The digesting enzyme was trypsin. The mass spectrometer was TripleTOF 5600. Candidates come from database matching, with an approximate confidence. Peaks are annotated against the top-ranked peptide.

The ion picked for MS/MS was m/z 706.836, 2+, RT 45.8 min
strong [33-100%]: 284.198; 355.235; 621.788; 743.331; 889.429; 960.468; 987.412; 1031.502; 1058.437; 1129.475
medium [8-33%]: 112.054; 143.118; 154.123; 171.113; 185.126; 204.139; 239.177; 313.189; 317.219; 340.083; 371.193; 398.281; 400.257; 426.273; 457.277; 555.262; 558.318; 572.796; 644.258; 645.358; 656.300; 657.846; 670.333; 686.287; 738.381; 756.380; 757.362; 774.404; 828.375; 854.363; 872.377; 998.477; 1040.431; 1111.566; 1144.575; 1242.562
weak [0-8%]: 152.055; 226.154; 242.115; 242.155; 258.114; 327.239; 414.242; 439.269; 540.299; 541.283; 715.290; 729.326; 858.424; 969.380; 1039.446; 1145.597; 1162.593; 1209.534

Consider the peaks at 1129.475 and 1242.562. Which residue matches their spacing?
Difference 113.087, in line with leucine or isoleucine (L/I) (residue mass 113.084).

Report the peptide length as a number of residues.
14 residues in total.

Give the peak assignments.
a2: 143.118
b2: 171.113
b3: 284.198
y3: 317.219
a4: 327.239
b4: 355.235
internal LAAD: 371.193
y4-H3PO4: 400.257
b5: 426.273
y5-H3PO4: 457.277
y5: 555.262
y6-H3PO4: 558.318
y12-H3PO4++: 572.796
y12++: 621.788
y7-H3PO4: 645.358
y6: 656.300
parent-H3PO4++: 657.846
b7: 670.333
y7: 743.331
b8: 757.362
y8-H3PO4: 774.404
y8-H2O: 854.363
b9: 858.424
y8: 872.377
y9-H3PO4: 889.429
y10-H3PO4: 960.468
y9-H2O: 969.380
y9: 987.412
b11-H3PO4: 998.477
y11-H3PO4: 1031.502
y10-H2O: 1040.431
y10: 1058.437
b12-H3PO4: 1111.566
y11: 1129.475
y12-H3PO4: 1144.575
b12: 1209.534
y12: 1242.562

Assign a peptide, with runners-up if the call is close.
GILAADESTGT(+79.97)IGK [0.99]

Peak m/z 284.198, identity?
The ion b3 gives the peak at m/z 284.198; it corresponds to the first 3 residues (GIL), charge 1+.

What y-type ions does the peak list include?
y3, y5, y6, y7, y8, y9, y10, y11 and y12.

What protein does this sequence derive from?
Fructose-bisphosphate aldolase 4, cytosolic (FBA4, F4KGQ0), residues 59 to 72 (not unique: other genes encoding it, 8).